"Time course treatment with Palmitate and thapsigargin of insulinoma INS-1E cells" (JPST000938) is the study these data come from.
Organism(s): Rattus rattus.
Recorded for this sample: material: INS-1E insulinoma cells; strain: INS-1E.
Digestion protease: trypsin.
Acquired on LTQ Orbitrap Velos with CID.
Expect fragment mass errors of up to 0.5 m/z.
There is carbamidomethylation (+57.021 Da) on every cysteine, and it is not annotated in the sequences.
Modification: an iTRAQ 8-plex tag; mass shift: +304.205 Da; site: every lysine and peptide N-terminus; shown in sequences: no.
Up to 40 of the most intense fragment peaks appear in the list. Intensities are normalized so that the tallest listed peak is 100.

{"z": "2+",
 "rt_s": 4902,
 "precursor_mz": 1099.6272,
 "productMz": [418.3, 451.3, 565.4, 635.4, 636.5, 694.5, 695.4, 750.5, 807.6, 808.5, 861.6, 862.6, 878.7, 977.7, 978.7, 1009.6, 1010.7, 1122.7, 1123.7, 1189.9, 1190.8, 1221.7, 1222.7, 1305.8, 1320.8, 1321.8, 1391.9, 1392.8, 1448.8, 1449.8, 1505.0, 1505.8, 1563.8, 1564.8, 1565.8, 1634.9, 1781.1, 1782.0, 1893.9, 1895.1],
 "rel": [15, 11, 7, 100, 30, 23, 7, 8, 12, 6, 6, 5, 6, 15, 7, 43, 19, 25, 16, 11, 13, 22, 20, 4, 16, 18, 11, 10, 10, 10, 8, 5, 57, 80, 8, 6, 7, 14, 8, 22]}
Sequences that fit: {"LFEISDIVVQDPSK": "very high, 99%"}
Mods: only the fixed ones; Molecular formula: C86[13C]14H164N22[15N]2O30; Monoisotopic mass: 2197.2456 Da; Precursor error: -2.6 ppm; Intensity explained: 75%; Bonds covered: 11 of 13; Observed mass: 2197.240 Da; Residues whose order the peaks leave open: S5-D6, P12-S13
Peak labels: b1 418.3, y1 451.3, b2 565.4, y3 635.4, y3+i 636.5, b3 694.5, b3+i 695.4, y4 750.5, b4 807.6, y5-17 861.6, y5 878.7, y6 977.7, y6+i 978.7, b6 1009.6, b6+i 1010.7, b7 1122.7, b7+i 1123.7, y8 1189.9, b8 1221.7, b8+i 1222.7, b9 1320.8, y10 1391.9, y10+i 1392.8, b10 1448.8, b10+i 1449.8, y11 1505.0, y11+i 1505.8, b11 1563.8, y13 1781.1